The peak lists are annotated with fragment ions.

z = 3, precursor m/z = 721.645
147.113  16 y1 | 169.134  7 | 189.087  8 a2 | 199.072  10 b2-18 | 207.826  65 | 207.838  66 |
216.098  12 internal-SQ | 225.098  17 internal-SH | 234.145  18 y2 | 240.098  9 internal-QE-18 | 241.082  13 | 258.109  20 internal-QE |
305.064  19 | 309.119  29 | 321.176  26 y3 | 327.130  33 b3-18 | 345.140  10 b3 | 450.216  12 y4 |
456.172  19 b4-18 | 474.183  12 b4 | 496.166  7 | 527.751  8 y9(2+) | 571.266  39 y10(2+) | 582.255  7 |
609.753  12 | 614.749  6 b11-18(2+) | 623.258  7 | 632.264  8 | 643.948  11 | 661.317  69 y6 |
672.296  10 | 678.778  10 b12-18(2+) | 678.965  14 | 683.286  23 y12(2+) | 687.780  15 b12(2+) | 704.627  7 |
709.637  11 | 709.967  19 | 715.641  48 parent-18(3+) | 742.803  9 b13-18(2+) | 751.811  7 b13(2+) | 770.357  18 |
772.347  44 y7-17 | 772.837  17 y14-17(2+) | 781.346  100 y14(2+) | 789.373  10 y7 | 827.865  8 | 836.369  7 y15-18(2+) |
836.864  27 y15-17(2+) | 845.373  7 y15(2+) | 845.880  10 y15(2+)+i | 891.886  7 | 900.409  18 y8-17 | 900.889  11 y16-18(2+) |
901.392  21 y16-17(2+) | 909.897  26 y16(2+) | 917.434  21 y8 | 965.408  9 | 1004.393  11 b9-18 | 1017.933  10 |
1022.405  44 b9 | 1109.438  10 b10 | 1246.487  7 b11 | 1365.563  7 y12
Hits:
* ESQEQPVSDSHQQPNESSK, carrying a sodium ion in place of a proton (+21.982 Da) at an undetermined site - 0.90
Protein match: SPARC-like protein 1 (Sparcl1, P70663)
Location: 154-172
Species: Mus musculus
Measured neutral mass: 2161.913 Da

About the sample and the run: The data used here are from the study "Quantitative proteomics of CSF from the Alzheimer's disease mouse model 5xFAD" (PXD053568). The analysed material came from Mus musculus. The sample: material: cerebrospinal fluid. Proteins were proteolysed with trypsin. The measurements used Q Exactive HF as the mass spectrometer and HCD for fragmentation.